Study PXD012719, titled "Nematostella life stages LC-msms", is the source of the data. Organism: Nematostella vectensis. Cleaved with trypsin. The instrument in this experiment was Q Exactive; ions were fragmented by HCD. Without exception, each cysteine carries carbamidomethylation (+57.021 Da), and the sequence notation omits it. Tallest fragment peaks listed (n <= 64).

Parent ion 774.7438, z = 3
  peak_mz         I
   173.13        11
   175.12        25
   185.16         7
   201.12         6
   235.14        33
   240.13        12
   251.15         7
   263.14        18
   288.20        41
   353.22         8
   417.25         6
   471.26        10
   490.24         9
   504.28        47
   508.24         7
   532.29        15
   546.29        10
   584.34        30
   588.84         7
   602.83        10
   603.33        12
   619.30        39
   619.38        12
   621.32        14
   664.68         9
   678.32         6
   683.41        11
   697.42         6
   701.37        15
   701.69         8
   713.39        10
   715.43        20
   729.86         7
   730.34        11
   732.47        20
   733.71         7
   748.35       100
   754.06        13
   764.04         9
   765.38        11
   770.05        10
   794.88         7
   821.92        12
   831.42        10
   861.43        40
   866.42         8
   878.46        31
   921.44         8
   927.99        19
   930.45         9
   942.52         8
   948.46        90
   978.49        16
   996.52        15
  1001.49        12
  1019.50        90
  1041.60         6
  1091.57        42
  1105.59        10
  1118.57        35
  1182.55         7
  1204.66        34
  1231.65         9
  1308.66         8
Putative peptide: VYSSAIKNDLLVASLEDSEIR (firm, 99%)
Mods: none; Calculated mass: 2321.2115 Da; Order not fixed by the main ion series: V1-Y2, S3-A5, K7-D9
Ions assigned:
m/z 173.13: internal SL-CO
m/z 175.12: y1
m/z 201.12: internal SL
m/z 235.14: a2
m/z 263.14: b2
m/z 288.20: y2
m/z 417.25: y3
m/z 471.26: internal IKND
m/z 504.28: y4
m/z 508.24: b5
m/z 546.29: b10²⁺
m/z 602.83: b11²⁺
m/z 603.33: b11²⁺+i
m/z 619.30: y5
m/z 621.32: b6
m/z 730.34: y6-H2O
m/z 748.35: y6
m/z 861.43: y7
m/z 930.45: y8-H2O
m/z 948.46: y8
m/z 978.49: b9
m/z 1001.49: y9-H2O
m/z 1019.50: y9
m/z 1091.57: b10
m/z 1118.57: y10
m/z 1204.66: b11
m/z 1231.65: y11